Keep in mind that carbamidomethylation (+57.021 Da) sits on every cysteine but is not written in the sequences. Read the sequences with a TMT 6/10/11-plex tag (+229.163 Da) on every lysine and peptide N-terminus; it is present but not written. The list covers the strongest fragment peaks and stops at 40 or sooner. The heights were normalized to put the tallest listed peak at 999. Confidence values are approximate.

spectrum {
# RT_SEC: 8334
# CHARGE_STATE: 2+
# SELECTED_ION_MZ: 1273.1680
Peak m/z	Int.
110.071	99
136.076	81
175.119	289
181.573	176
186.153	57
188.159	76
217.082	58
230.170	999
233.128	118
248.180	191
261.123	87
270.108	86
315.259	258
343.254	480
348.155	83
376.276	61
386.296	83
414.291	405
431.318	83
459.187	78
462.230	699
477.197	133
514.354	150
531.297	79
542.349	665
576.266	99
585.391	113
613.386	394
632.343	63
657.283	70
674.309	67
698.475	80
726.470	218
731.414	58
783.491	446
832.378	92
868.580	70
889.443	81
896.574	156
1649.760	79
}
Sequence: LAQALGLPYSEVIEASPDGTER
Match confidence: 99%
Chemical formula: C109[13C]4H182N27[15N]O38
Precursor mass error: -2.4 ppm
Cleavages seen: 11 of 21
Source protein: Probable leucine--tRNA ligase, mitochondrial (Lars2, Q8VDC0)
Protein's organism: Mus musculus
Observed mass: 2544.321 Da
Matched peaks: imm. Y 136.076 | y(1) 175.119 | internal-SE 217.082 | intact tag 230.170 | internal-PY-CO 233.128 | internal-PY 261.123 | internal-PDG 270.108 | a(1) 315.259 | b(1) 343.254 | internal-PYS 348.155 | a(2) 386.296 | b(2) 414.291 | y(4) 462.230 | internal-PYSE 477.197 | a(3) 514.354 | b(3) 542.349 | internal-PYSEV 576.266 | a(4) 585.391 | b(4) 613.386 | y(6)-NH3 657.283 | y(6) 674.309 | a(5) 698.475 | b(5) 726.470 | b(6) 783.491 | y(8) 832.378 | a(7) 868.580 | b(7) 896.574 | y(15) 1649.760

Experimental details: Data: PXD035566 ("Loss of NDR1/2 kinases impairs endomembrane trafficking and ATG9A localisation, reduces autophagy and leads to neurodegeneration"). Species of origin: Mus musculus. Proteolysis: trypsin. Measured on Orbitrap Eclipse (HCD).